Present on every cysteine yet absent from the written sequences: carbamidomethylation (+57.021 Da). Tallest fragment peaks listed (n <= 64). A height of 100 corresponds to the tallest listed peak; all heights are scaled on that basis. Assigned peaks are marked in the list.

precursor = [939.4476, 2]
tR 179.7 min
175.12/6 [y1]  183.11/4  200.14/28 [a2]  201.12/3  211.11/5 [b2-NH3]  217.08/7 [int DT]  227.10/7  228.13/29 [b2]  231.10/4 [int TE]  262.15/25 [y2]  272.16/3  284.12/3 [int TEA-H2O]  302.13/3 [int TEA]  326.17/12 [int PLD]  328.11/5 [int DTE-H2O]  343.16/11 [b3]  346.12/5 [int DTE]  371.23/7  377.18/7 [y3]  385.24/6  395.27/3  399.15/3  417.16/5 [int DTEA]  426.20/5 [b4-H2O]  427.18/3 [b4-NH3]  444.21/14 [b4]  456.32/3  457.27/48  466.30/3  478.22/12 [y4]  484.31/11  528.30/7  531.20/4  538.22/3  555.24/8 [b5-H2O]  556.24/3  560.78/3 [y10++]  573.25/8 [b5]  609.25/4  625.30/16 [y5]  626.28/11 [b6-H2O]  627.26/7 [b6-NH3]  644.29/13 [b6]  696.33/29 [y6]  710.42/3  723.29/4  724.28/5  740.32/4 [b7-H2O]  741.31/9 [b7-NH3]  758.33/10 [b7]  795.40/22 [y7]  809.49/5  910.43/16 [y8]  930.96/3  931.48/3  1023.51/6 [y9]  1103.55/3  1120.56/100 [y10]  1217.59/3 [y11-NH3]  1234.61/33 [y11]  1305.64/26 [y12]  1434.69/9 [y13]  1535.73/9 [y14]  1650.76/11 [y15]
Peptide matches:
1) NLDTEANPLDVAFTDSR (very high, 99%)
Theoretical neutral mass: 1876.8803 Da
Precursor mass error: +0.2 ppm
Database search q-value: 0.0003
Order not shown by the fragments: N1-L2

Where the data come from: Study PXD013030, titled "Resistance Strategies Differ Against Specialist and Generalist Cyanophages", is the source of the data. Recorded for this sample: organism: Synechococcus; treatment: cyanophage infection. Digestion of the proteins employed trypsin. Peptides were fragmented with HCD and the spectra were recorded on Q Exactive.